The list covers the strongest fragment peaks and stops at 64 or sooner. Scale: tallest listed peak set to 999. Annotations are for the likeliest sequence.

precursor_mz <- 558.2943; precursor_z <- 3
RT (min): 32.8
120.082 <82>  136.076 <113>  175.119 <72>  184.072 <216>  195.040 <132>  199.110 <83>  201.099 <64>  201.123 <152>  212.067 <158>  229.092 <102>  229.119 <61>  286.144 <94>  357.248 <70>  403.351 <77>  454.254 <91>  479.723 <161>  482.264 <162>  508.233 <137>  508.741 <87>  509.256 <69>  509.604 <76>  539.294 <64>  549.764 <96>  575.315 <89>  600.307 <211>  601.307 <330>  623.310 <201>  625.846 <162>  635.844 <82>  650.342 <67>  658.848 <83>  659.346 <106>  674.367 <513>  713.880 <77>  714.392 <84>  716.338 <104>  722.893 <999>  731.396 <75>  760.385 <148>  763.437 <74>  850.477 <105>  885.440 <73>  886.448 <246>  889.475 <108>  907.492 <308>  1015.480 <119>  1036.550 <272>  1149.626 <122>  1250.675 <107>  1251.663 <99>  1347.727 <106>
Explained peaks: 357.248 (y_3), 763.437 (y_6), 850.477 (y_7), 907.492 (y_8), 454.254 (y_8(2+)), 1036.550 (y_9), 1149.626 (y_10), 575.315 (y_10(2+)), 1250.675 (y_11), 625.846 (y_11(2+)), 1347.727 (y_12), 674.367 (y_12(2+)), 722.893 (y_13(2+)), 482.264 (y_13(3+)), 229.092 (b_2), 713.880 (y_13-H2O(2+)), 212.067 (b_2-NH3), 201.099 (a_2), 199.110 (int PT), 136.076 (imm Y)
Matches:
1. NNPPTLEGSYSRPLK (almost certain, 99%)
Monoisotopic mass: 1671.8580 Da | Error: +1.8 ppm | Share of listed intensity explained: 50% | Bond coverage: 9 of 14 | From protein: Serine/threonine-protein kinase 24 (Stk24, B0LT89) | Protein's organism: Rattus norvegicus

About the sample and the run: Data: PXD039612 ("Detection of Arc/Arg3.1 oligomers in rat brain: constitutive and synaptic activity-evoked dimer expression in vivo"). The sample derives from Rattus norvegicus. The study asks whether Arc/Arg3.1 forms oligomers in mammalian brain, using in situ crosslinking, Arc immunoprecipitation and SDS-PAGE. Gel bands matching Arc monomer, dimer or oligomer sizes were excised and analysed by LC-MS/MS to confirm Arc in them. Dentate gyrus tissue after LTP induction in rats was compared with contralateral control tissue by immunoblotting. Digestion protease: trypsin. Fragmentation: HCD; instrument: Orbitrap Exploris 480.